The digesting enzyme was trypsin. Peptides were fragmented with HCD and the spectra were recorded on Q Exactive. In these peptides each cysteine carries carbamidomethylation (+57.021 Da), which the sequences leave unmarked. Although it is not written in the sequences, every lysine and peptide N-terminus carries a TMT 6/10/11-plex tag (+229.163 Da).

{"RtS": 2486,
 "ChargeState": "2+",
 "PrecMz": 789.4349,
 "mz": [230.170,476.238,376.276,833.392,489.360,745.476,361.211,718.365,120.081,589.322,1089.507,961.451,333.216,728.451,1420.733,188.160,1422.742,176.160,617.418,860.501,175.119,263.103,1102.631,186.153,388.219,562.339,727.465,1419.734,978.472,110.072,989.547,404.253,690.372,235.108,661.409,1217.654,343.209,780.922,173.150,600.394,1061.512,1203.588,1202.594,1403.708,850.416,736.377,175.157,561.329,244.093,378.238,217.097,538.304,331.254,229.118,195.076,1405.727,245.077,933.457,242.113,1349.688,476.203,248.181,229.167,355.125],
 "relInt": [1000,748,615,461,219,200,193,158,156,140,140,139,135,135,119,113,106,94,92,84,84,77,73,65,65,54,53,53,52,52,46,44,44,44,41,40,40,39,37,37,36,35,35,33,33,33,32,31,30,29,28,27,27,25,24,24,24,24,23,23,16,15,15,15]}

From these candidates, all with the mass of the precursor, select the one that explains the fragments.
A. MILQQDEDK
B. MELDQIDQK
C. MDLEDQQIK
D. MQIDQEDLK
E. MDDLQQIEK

C

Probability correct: 99%
Peak labels:
376.276 y1
489.360 y2
617.418 y3
745.476 y4
860.501 y5
989.547 y6
1102.631 y7
1217.654 y8
361.211 b1
476.238 b2
589.322 b3
718.365 b4
833.392 b5
961.451 b6
1089.507 b7
1202.594 b8
600.394 y3-NH3
727.465 y4-H2O
728.451 y4-NH3
333.216 a1
561.329 a3
690.372 a4
933.457 a6
1061.512 a7
780.922 parent-NH3++
229.118 internal DL
244.093 internal DQ
245.077 internal ED
230.170 intact tag
1203.588 b8 isotope